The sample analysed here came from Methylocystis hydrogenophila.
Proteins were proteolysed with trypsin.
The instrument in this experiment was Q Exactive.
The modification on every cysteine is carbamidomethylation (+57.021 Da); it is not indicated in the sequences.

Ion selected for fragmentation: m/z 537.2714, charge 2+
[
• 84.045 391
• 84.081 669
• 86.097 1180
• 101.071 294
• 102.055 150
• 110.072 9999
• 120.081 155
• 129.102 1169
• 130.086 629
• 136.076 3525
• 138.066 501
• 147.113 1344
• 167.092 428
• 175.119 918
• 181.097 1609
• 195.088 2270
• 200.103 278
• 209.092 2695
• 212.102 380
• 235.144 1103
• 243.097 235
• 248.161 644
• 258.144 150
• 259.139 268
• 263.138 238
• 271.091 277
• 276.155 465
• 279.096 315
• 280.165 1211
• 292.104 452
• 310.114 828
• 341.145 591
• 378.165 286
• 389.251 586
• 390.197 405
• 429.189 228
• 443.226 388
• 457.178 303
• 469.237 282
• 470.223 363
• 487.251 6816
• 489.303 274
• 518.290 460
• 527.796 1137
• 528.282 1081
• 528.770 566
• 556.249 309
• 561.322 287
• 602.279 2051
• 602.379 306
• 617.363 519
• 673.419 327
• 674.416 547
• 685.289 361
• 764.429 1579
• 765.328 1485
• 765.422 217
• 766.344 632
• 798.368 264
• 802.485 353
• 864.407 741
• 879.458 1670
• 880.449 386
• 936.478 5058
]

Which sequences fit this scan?
HGDFVELTR (prob. 99%)

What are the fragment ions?
- imm(E-H2O), 84.045
- imm(L/I), 86.097
- imm(E), 102.055
- imm(H), 110.072
- imm(F), 120.081
- a2+, 167.092
- y1+, 175.119
- b2+, 195.088
- y2-NH3+, 259.139
- b3-H2O+, 292.104
- b3+, 310.114
- y3+, 389.251
- a4+, 429.189
- b4+, 457.178
- y4+, 518.290
- b5+, 556.249
- y5+, 617.363
- b6+, 685.289
- y6+, 764.429
- b7+, 798.368
- y7+, 879.458
- y8+, 936.478

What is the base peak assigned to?
The ion imm(H) gives the peak at m/z 110.072; it corresponds to the immonium ion of histidine.